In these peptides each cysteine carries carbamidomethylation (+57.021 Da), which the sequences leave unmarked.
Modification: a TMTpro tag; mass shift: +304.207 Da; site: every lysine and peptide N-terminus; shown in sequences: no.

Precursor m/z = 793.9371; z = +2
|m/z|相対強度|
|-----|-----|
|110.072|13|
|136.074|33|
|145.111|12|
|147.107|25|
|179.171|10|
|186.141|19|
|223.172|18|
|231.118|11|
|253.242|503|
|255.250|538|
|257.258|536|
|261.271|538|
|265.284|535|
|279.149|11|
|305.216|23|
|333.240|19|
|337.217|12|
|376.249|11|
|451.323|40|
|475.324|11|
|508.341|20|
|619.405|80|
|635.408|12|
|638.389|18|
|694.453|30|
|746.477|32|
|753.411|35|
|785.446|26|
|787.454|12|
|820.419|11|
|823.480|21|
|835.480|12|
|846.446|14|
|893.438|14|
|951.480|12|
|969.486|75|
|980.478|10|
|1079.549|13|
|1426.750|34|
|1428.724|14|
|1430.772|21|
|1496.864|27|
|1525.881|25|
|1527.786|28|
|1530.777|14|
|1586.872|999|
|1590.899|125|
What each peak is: 305.216 = intact tag, 451.323 = y1, 508.341 = y2, 694.453 = y4, 785.446 = parent-17^2, 823.480 = y5, 893.438 = b5, 980.478 = b6, 1079.549 = b7, 1586.872 = parent
Suggested sequence: CGEIESVGK (90%)
PTMs: only the fixed ones
Formula: C55[13C]14H117N13[15N]4O22S
Explained intensity: 26%
Backbone bonds with an ion: 5 of 8
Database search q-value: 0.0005
Stretches of unproven order: C1-I4

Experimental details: Source species: Cricetulus griseus. Sample details: run type: fraction series; strain: CHO-K1 GS; material: cells; extract: tryptic peptides, high pH reversed-phase fraction; fraction: fraction 2. Enzyme: trypsin. Acquired on timsTOF Pro.